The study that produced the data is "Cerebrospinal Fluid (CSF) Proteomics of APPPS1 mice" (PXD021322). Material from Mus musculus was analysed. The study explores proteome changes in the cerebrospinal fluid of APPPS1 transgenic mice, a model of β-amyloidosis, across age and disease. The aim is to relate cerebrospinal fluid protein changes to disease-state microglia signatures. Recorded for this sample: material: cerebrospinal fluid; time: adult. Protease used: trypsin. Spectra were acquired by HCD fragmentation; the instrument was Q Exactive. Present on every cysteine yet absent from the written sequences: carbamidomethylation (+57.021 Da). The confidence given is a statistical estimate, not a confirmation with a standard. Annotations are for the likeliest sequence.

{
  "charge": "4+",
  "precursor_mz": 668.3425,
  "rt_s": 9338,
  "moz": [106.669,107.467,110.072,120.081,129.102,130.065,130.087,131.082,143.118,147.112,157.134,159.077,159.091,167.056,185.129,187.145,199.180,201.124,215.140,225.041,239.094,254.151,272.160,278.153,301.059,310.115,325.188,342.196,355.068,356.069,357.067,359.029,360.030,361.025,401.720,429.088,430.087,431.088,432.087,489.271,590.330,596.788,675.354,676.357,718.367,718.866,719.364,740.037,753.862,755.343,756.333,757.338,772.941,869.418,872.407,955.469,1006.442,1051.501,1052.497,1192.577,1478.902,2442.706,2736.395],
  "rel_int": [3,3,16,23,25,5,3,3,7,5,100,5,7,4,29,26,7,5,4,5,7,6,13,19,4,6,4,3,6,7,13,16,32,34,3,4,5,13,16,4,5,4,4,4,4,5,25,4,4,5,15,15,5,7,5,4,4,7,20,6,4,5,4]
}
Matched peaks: y1+ +K = 147.112 | y2+ +M = 278.153 | y7+ = 755.343 | y13++ = 718.367 | y19++ = 1051.501 | b2+ +AL = 185.129 | b3+ +S = 272.160 | y1-H2O+ = 129.102 | y1-NH3+ = 130.087 | y11-H2O+ = 1192.577 | y11-H2O++ = 596.788 | b3-H2O+ = 254.151 | b4-H2O+ = 325.188 | a2+ = 157.134 | internal-HGD = 310.115 | H immonium = 110.072 | F immonium = 120.081 | y13++ isotope = 718.866
Match: ALSAILDIEHGDPKENVLGSAFDMK, probability 90%
Precursor error: +1.4 ppm
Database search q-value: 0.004
Observed mass: 2669.341 Da
Residues whose order the peaks leave open: A1-L2, A4-L6, D7-D12, P13-L18, G19-D23